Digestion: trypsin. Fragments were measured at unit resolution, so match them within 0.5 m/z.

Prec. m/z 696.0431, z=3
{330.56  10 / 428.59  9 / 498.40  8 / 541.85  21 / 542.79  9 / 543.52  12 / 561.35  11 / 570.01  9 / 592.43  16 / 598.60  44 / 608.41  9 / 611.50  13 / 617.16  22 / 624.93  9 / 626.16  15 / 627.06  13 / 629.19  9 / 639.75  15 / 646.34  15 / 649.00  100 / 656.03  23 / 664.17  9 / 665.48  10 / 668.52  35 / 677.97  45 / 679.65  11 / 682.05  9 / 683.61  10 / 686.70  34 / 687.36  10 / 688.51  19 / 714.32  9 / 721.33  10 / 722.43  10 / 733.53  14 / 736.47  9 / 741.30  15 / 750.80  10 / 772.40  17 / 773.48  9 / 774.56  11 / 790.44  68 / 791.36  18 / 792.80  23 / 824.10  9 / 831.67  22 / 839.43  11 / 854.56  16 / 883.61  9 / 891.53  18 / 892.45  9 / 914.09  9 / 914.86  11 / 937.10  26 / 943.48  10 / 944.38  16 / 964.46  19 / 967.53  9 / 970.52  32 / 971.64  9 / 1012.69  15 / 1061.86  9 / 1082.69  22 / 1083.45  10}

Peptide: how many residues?
Residues: 19.

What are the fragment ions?
541.85 -> b9++ | 598.60 -> b10++ | 617.16 -> y12++ | 646.34 -> y6+ | 649.00 -> b11++ | 668.52 -> b12-H2O++ | 733.53 -> y7+ | 772.40 -> y8-H2O+ | 773.48 -> y8-H2O+ 13C | 790.44 -> y8+ | 791.36 -> y8+ 13C | 854.56 -> b7+ | 891.53 -> y9+ | 892.45 -> y9+ 13C | 914.09 -> b17++ | 967.53 -> b8+ | 970.52 -> b18++ | 1082.69 -> b9+

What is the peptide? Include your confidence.
- RIQDIEVIDITGSGNNTLK: almost certain, 99%